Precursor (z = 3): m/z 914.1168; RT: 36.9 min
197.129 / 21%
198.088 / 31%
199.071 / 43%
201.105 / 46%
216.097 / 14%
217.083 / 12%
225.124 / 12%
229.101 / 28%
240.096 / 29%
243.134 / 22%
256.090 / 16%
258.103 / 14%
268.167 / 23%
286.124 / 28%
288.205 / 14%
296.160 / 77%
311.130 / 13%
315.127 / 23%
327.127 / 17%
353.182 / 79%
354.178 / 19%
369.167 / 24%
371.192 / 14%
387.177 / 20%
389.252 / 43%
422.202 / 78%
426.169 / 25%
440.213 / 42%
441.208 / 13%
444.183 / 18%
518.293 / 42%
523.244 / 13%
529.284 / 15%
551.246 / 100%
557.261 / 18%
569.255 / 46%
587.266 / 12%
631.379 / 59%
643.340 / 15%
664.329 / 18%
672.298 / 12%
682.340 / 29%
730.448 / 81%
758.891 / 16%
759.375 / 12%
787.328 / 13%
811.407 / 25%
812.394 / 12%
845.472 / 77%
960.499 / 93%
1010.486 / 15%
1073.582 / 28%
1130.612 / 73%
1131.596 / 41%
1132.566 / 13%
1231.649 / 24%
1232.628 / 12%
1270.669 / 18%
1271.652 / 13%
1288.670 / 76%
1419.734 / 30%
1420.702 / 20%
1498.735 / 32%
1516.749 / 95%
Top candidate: [-17.0265]-QLAGSELEQADVPMGTGLDDVLETIR
Probability: 99%
Other contenders: n/a
Mods: cyclisation to pyroglutamate on the N-terminus
Theoretical neutral mass: 2739.3273 Da
Mass error: +0.5 ppm
Matched intensity: 77%
Backbone bonds with an ion: 20 of 25
Protein: Phakinin (Bfsp2, Q6NVD9)
Location: 252-277
Precursor neutral mass: 2739.329 Da
Assigned peaks: 197.129 = a2, 198.088 = internal AGS-H2O, 199.071 = internal SE-H2O, 201.105 = internal PM-CO, 216.097 = internal AGS, 217.083 = internal SE, 225.124 = b2, 229.101 = internal PM, 243.134 = internal EL, 268.167 = a3, 286.124 = internal PMG, 288.205 = y2, 296.160 = b3, 353.182 = b4, 371.192 = internal LEQ, 389.252 = y3, 422.202 = b5-H2O, 440.213 = b5, 518.293 = y4, 551.246 = b6-H2O, 569.255 = b6, 631.379 = y5, 664.329 = b7-H2O, 682.340 = b7, 730.448 = y6, 758.891 = y14++, 845.472 = y7, 960.499 = y8, 1010.486 = b10, 1073.582 = y9, 1130.612 = y10, 1231.649 = y11, 1270.669 = y12-H2O, 1271.652 = y12-NH3, 1288.670 = y12, 1419.734 = y13, 1498.735 = y14-H2O, 1516.749 = y14

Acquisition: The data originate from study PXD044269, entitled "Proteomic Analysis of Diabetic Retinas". The sample was obtained from Mus musculus. Conditions of this sample: strain: C57BL/6J; material: retina; extract: global proteome (no glycan enrichment). For digestion, trypsin was used. Peptides were fragmented with HCD and the spectra were recorded on LTQ Orbitrap Velos.